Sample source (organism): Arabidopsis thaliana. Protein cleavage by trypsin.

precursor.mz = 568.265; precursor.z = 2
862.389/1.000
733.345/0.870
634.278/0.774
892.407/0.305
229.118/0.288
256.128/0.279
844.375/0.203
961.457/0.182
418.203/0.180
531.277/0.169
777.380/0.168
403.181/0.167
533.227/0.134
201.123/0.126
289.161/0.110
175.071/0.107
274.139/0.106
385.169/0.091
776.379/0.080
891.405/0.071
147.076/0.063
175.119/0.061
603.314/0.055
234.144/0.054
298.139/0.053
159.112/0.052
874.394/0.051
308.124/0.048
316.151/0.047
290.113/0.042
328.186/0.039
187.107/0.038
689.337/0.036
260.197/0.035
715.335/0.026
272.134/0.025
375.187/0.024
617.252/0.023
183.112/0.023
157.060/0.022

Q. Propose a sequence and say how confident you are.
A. SSVEVTDENR
Reliability: confident, 99%

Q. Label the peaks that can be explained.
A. 147.076: a2, 157.060: b2-H2O, 159.112: internal-SV-CO, 175.071: b2, 175.119: y1, 183.112: internal-VT-H2O, 187.107: internal-SV, 201.123: internal-VT, 229.118: internal-VE, 256.128: b3-H2O, 272.134: y2-NH3, 274.139: b3, 289.161: y2, 298.139: internal-SVE-H2O, 316.151: internal-SVE, 328.186: internal-VEV, 375.187: a4, 385.169: b4-H2O, 403.181: b4, 418.203: y3, 533.227: y4, 617.252: y5-NH3, 634.278: y5, 715.335: y6-H2O, 733.345: y6, 844.375: y7-H2O, 862.389: y7, 961.457: y8

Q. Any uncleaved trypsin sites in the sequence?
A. The peptide contains none.

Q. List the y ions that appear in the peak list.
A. y1, y2, y3, y4, y5, y6, y7 and y8.